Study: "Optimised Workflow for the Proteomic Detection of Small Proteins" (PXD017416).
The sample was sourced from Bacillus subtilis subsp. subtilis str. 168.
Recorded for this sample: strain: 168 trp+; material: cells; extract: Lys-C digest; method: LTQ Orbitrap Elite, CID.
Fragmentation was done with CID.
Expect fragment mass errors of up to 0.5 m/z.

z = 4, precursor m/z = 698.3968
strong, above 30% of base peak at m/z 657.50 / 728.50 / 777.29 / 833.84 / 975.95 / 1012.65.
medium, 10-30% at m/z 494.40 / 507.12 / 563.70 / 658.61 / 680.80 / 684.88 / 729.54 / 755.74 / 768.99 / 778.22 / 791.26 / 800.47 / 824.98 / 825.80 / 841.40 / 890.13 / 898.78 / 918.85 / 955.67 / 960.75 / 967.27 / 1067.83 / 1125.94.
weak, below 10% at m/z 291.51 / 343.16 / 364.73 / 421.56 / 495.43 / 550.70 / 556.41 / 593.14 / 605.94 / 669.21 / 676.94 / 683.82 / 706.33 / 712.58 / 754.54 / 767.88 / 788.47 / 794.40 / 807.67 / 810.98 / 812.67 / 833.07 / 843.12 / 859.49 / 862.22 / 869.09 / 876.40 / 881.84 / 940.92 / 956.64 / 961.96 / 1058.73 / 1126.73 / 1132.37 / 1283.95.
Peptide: IGVIESLLDK(carb)VDNLIIGGGLAYTFVK
Confidence in the match: strong, 90%
Modifications: carbamylation on K10 | Chemical formula: C129H212N30O38 | Calculated mass: 2789.5579 Da | Precursor mass error: +0.1 ppm | Share of listed intensity explained: 64% | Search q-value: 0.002 | From protein: Phosphoglycerate kinase (pgk, P40924) | Organism: Bacillus subtilis
Explained peaks: {"777.29": "b14²⁺", "728.50": "y6", "657.50": "y5", "833.84": "b15²⁺", "1012.65": "y10", "975.95": "b19²⁺", "563.70": "y11²⁺", "494.40": "y4", "955.67": "y9", "918.85": "b17²⁺", "729.54": "y6 isotope", "658.61": "y5 isotope", "890.13": "b16²⁺", "841.40": "y23³⁺ or y7", "1067.83": "b21²⁺", "791.26": "y15²⁺", "507.12": "y10²⁺", "556.41": "b10²⁺", "712.58": "b7", "807.67": "b8-H2O", "421.56": "y7²⁺", "1058.73": "b21-H2O²⁺", "605.94": "b11²⁺", "495.43": "y4 isotope", "956.64": "y9 isotope", "364.73": "y6²⁺"}